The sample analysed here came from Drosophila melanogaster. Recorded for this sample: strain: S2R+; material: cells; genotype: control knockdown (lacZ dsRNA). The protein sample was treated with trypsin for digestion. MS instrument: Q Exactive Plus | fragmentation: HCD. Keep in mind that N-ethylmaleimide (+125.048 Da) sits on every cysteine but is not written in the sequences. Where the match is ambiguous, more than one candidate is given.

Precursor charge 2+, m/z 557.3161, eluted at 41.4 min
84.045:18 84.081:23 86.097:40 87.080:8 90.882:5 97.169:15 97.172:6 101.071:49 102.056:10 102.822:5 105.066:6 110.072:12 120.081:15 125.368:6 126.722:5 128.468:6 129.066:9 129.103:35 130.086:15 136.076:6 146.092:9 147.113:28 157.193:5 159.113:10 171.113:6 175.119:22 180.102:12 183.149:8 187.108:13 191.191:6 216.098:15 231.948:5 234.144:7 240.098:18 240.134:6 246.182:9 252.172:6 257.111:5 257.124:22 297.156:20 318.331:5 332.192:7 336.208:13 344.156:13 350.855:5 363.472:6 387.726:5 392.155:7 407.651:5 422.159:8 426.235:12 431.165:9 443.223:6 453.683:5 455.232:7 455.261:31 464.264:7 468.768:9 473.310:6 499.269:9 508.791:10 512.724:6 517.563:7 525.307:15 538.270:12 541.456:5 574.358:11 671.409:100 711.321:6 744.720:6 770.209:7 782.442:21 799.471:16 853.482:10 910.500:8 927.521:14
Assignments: 147.113 [y_1]; 246.182 [y_2]; 473.310 [y_4]; 574.358 [y_5]; 671.409 [y_6]; 336.208 [y_6²⁺]; 799.471 [y_7]; 927.521 [y_8]; 464.264 [y_8²⁺]; 187.108 [b_2]; 443.223 [b_4]; 129.103 [y_1-H2O]; 130.086 [y_1-NH3]; 782.442 [y_7-NH3]; 910.500 [y_8-NH3]; 455.261 [y_8-H2O²⁺]; 499.269 [y_9-NH3²⁺]; 297.156 [b_3-H2O]; 159.113 [a_2]; 344.156 [internal-SQQ]; 426.235 [internal-PTQV]; 525.307 [internal-PTQVV]; 84.045 [Imm-Q-NH3]; 84.081 [Imm-K-NH3]; 101.071 [Imm-Q]
Peptide call: VSQQPTQVVK [99%]
Elemental formula: C48H84N14O16
Monoisotopic mass: 1112.6190 Da
Matched intensity: 53%
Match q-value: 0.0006
Protein match: IP13783p (Dmel\CG6511, Q9VSP0)
Protein positions: 613-622
Organism: Drosophila melanogaster
Measured neutral mass: 1112.618 Da
Stretches of unproven order: V1-S2, Q7-V8